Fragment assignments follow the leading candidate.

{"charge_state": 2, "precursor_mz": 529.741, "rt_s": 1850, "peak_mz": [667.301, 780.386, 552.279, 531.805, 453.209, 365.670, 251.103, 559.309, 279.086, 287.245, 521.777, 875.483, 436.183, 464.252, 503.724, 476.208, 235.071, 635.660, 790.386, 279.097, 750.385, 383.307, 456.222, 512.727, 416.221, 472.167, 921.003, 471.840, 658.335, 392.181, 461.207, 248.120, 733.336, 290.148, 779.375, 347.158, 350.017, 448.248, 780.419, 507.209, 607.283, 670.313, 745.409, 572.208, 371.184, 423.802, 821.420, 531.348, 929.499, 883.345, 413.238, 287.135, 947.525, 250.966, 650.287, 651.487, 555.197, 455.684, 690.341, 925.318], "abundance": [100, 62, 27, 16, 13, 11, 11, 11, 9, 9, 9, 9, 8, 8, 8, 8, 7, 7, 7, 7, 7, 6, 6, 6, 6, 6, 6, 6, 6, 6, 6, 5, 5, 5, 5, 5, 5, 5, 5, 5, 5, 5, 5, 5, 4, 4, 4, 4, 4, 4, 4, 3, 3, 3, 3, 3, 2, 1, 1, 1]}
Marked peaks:
ion	m/z
y2 +DR	290.148
y3 +Y	453.209
y4 +V	552.279
y5 +D	667.301
y6 +L	780.386
b2 +DY	279.097
b3 +L	392.181
b4 +D	507.209
y3-NH3	436.183
y5-NH3	650.287
a2	251.103
Interpretation: DYLDVYDR (confidence 99%)
Protein: Guanine deaminase (CCNA_02699, A0A0H3CCV3) | Residues: 247-254 | Neutral mass: 1057.467 Da

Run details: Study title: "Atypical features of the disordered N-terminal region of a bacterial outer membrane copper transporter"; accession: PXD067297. Organism: Caulobacter vibrioides NA1000. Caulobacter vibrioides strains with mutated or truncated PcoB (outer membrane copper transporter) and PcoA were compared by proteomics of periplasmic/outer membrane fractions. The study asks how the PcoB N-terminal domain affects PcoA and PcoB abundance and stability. Sample conditions: strain: NA1000; medium: PYE. Digestion of the proteins employed trypsin. Data were collected on timsTOF Pro.